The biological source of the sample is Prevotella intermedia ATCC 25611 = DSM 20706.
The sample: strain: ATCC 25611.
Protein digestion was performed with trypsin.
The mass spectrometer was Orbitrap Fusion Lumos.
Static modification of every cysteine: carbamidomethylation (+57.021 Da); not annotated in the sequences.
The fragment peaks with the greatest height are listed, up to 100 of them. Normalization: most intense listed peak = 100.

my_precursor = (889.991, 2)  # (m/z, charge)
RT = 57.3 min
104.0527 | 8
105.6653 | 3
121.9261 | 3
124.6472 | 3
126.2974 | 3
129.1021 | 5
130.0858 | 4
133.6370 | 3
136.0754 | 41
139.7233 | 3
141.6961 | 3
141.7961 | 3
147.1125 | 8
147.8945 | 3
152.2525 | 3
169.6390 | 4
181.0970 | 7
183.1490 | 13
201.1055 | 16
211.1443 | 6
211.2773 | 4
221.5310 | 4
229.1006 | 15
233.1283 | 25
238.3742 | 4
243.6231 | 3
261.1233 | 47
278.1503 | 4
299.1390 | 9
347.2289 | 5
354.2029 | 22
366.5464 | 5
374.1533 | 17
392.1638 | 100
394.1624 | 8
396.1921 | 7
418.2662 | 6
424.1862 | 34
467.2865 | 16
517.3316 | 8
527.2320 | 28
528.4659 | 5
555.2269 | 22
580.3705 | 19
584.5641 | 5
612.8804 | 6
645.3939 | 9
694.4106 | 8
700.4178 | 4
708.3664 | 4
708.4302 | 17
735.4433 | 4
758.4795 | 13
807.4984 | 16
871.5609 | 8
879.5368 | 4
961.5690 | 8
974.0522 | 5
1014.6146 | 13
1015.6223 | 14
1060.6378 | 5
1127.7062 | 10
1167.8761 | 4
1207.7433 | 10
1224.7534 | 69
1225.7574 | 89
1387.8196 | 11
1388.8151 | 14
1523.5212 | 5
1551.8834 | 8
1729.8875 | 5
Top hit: MPYYPIE[Methyl]LLQVATVK [low]; or MPYYPLE[Methyl]LLQVATVK [low]
Measured neutral mass: 1777.967 Da
Annotation (top candidate):
147.1125: y1
347.2289: y3
418.2662: y4
517.3316: y5
645.3939: y6
758.4795: y7
871.5609: y8
1014.6146: y9
1127.7062: y10
1224.7534: y11
612.8804: y11 2+
1387.8196: y12
694.4106: y12 2+
229.1006: b2
392.1638: b3
555.2269: b4
129.1021: y1-H2O
130.0858: y1-NH3
1207.7433: y11-NH3
374.1533: b3-H2O
201.1055: a2
527.2320: a4
183.1490: int PI-CO
211.1443: int PI
233.1283: int PY-CO
261.1233: int PY
354.2029: int PIE[Methyl]
424.1862: int PYY
467.2865: int PIE[Methyl]L
580.3705: int PIE[Methyl]LL
708.4302: int PIE[Methyl]LLQ
104.0527: imm M
136.0754: imm Y
1015.6223: y9 M+1
1225.7574: y11 M+1
1388.8151: y12 M+1